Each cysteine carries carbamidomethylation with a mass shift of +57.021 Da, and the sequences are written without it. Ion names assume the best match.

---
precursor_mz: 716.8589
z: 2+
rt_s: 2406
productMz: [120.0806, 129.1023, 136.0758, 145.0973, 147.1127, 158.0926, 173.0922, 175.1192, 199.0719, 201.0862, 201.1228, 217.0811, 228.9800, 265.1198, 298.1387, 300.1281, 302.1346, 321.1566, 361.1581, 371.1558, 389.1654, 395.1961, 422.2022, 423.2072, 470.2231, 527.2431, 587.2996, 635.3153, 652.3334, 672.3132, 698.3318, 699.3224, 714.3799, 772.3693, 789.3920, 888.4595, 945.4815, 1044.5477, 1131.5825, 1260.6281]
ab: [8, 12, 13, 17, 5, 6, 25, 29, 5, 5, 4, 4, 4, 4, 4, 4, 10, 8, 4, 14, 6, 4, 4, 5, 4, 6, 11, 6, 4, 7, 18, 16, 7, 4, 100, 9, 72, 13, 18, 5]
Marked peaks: 175.1192 y1 +R, 789.3920 y7, 395.1961 y7^2, 888.4595 y8 +V, 945.4815 y9 +G, 1044.5477 y10 +V, 1131.5825 y11 +S, 1260.6281 y12 +E, 173.0922 b2 +TA, 302.1346 b3 +E, 389.1654 b4 +S, 158.0926 y1-17, 772.3693 y7-17, 371.1558 b4-18, 470.2231 b5-18, 527.2431 b6-18, 145.0973 a2, 199.0719 int(ES-18), 201.0862 int(AE), 217.0811 int(ES)
Candidate: TAESVGVPMSVAER
How sure: 99%
Error: +0.3 ppm; Intensity explained: 70%; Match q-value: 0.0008

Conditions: Sample details: organism: Metallosphaera javensis and Candidatus Micrarchaeota ARM-1; material: whole cells; treatment: co-culture with symbiont ARM-1. The enzyme used for digestion was trypsin. Fragmentation: HCD; instrument: Orbitrap Exploris 480.